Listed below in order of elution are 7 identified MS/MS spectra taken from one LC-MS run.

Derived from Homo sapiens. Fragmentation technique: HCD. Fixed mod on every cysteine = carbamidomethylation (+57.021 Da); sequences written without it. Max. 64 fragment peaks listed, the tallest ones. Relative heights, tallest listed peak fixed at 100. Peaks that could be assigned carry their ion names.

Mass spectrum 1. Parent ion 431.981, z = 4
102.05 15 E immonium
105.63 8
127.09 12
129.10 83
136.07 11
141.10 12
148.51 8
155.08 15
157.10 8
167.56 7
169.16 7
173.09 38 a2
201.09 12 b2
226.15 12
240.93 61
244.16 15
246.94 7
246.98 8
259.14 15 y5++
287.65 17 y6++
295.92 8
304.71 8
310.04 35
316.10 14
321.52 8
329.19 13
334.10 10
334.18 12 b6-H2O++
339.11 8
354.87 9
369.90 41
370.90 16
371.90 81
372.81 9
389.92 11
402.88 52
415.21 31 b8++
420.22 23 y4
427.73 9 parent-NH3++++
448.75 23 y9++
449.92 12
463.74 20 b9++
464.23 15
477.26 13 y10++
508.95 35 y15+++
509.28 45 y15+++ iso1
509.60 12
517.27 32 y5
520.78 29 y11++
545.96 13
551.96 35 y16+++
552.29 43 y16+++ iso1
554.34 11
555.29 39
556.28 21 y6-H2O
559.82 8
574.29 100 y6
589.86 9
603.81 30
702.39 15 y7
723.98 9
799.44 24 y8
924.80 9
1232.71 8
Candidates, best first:
- AEERKASGPPKGPSRAS (firm, 99%)
Matched intensity: 44% | Residues whose order the peaks leave open: E3-A6, S14-S17

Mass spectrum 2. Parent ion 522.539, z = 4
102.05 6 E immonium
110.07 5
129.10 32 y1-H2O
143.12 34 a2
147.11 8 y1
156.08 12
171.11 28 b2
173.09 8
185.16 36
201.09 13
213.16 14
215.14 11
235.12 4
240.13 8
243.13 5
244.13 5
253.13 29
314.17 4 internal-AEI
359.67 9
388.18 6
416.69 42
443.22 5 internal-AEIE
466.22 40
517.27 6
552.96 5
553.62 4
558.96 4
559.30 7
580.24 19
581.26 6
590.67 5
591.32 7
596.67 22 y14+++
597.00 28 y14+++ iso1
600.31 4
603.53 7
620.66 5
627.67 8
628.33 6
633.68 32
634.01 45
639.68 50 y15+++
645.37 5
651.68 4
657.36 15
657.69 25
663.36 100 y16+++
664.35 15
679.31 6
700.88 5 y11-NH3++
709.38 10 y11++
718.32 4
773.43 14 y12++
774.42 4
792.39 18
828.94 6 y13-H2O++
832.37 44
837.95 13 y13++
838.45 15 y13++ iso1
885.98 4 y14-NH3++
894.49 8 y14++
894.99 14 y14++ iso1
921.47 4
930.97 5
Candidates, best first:
- VAEIEKEKEENEKKKQK (good, 90%)
Matched intensity: 42% | Residues whose order the peaks leave open: E7-Q16

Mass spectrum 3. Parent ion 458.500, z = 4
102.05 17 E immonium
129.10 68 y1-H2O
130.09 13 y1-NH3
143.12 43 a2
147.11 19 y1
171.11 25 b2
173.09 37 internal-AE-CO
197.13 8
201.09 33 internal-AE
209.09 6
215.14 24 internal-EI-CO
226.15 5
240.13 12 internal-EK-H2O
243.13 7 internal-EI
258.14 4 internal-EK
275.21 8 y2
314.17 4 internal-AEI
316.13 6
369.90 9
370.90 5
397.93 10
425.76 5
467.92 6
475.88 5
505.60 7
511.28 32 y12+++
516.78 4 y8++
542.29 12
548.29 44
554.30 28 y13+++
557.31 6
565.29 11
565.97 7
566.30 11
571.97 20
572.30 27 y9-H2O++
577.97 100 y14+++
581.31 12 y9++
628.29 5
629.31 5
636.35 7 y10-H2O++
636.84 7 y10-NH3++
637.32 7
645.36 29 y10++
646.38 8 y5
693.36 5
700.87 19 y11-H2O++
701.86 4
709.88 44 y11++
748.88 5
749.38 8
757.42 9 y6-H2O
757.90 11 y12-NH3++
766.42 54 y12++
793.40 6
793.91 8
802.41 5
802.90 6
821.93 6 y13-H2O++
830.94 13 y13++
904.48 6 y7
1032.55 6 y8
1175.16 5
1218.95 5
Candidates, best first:
- VAEIEKEKEENEKKK (firm, 99%)
Matched intensity: 74% | Residues whose order the peaks leave open: N11-K13

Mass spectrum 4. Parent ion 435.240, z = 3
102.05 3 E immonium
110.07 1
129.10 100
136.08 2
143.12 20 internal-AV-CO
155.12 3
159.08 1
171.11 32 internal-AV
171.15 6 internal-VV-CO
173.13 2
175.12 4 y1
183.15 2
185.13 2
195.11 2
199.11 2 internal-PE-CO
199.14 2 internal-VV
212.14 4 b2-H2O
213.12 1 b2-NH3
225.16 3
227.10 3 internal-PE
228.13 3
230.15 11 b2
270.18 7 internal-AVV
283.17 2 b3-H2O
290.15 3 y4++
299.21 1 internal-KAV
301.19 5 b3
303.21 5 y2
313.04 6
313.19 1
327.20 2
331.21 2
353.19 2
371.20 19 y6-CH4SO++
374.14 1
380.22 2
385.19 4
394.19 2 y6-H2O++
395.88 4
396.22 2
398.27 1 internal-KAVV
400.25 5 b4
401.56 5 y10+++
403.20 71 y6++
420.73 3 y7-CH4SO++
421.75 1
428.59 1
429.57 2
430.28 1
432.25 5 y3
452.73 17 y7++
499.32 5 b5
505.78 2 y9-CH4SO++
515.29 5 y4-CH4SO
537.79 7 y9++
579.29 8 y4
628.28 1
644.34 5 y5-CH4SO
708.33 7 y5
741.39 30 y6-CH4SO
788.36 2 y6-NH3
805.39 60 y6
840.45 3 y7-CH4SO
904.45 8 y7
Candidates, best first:
- TKAVVPEM[+15.9949]EKR (firm, 99%)
Matched intensity: 71% | Residues whose order the peaks leave open: none

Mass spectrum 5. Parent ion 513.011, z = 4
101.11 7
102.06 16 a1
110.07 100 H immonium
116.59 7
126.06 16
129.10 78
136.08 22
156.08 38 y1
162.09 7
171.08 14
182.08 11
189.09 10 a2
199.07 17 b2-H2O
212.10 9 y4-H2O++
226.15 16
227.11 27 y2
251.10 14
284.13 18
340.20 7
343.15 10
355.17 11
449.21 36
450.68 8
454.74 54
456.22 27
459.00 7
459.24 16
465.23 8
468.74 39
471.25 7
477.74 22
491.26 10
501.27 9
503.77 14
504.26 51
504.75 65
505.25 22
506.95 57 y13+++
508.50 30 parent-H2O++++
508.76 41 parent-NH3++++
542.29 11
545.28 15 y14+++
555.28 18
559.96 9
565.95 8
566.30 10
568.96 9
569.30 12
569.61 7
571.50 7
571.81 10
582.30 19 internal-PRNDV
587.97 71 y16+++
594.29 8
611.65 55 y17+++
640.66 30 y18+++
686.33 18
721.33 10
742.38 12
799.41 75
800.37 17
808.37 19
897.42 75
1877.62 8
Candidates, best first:
- ESAGADTRPTVRPRNDVAH (good, 90%)
Matched intensity: 35% | Residues whose order the peaks leave open: G4-A5, T7-V17

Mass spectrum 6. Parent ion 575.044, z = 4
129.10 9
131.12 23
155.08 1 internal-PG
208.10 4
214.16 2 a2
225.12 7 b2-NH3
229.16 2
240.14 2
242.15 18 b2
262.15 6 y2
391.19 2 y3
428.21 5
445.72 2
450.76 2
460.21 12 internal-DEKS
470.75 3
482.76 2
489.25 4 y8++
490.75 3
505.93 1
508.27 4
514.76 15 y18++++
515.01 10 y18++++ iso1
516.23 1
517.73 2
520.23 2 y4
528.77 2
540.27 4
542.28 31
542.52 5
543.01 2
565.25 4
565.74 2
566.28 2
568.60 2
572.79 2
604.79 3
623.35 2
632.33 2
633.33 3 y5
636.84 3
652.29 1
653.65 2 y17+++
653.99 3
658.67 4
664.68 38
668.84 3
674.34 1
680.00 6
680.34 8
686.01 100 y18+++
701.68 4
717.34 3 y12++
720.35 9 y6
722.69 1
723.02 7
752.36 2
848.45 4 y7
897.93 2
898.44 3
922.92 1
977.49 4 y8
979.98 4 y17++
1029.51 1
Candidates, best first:
- LQPGSPRKPPM[+15.9949]DEKSLEESR (firm, 99%)
Matched intensity: 49% | Residues whose order the peaks leave open: L1-Q2, G4-K8, P9-D12, S19-R20

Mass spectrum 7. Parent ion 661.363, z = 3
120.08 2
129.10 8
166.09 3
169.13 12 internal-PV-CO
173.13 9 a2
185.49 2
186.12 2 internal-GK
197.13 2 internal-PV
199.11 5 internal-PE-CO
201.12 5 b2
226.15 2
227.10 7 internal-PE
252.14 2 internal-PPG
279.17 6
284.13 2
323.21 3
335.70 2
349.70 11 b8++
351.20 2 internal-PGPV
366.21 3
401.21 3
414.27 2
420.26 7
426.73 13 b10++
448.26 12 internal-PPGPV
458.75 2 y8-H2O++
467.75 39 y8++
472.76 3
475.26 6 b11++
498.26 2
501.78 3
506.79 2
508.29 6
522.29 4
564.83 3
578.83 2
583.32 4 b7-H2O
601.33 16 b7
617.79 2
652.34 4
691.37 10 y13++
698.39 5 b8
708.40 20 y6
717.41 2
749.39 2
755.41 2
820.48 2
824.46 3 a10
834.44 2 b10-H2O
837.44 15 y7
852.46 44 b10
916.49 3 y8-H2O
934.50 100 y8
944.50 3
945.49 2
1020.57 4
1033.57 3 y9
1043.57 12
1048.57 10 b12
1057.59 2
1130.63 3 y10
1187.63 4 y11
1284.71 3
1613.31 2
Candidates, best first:
- SLGKGSAPPGPVPEGSIRIY (good, 90%)
Matched intensity: 77% | Residues whose order the peaks leave open: S1-L2, G3-A7, G15-Y20